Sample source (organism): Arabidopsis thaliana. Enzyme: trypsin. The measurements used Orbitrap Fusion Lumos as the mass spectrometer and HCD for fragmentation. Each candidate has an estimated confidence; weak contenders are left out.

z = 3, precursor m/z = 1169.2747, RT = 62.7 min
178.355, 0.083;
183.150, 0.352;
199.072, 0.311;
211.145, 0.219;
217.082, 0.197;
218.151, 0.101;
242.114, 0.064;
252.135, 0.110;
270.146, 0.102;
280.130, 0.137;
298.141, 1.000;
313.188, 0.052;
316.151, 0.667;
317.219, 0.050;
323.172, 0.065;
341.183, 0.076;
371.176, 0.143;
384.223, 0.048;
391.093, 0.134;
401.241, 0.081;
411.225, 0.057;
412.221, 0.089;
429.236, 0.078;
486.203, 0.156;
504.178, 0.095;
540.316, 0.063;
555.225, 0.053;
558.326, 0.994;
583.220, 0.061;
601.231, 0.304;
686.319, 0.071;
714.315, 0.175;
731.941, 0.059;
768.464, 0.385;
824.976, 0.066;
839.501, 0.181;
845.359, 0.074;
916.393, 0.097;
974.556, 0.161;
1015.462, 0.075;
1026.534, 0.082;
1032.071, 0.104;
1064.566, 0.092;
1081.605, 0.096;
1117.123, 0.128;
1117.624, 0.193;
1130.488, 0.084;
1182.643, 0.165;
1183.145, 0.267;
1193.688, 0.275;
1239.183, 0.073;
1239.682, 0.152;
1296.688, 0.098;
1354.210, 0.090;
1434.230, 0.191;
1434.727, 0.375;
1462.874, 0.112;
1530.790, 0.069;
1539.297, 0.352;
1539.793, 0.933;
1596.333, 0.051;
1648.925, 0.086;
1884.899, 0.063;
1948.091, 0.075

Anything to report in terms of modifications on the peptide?
Yes, the peptide bears carbamidomethylation on C7.

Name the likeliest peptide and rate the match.
ESVLPIC(cam)DDIMAVDWIADRIPGTVAPLPGSVAK - high

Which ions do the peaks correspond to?
b3-H2O+ = 298.141, y6+ = 558.326, y29++ M+1 = 1539.793, b3+ = 316.151, y8+ = 768.464, y27++ M+1 = 1434.727, internal-LP-CO = 183.150, y29++ = 1539.297, b2-H2O+ = 199.072, internal-PIC(cam)DD = 601.231, y13+ = 1193.688, y23++ M+1 = 1183.145, internal-LP = 211.145, b2+ = 217.082, y22++ M+1 = 1117.624, y27++ = 1434.230, y9+ = 839.501, internal-PIC(cam)DDI = 714.315, y23++ = 1182.643, y19++ = 974.556, internal-PIC(cam)D = 486.203, y24++ M+1 = 1239.682, internal-PIC(cam) = 371.176, internal-C(cam)DD = 391.093, y22++ = 1117.123, y15+ = 1462.874, y20++ = 1032.071, y2+ = 218.151, y25++ = 1296.688, y21++ = 1081.605, internal-IC(cam)DD = 504.178, y26++ = 1354.210, internal-PGSVA = 412.221, a4+ = 401.241, b4+ = 429.236, internal-PGSV = 341.183, y19+ = 1948.091, y24++ = 1239.183, y29-NH3++ = 1530.790, y17++ = 824.976, internal-PGS = 242.114, y6-H2O+ = 540.316, y15++ = 731.941, b4-H2O+ = 411.225, y3+ = 317.219

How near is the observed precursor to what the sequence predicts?
The calculated m/z comes out at 1169.2738, for an error of +0.7 ppm.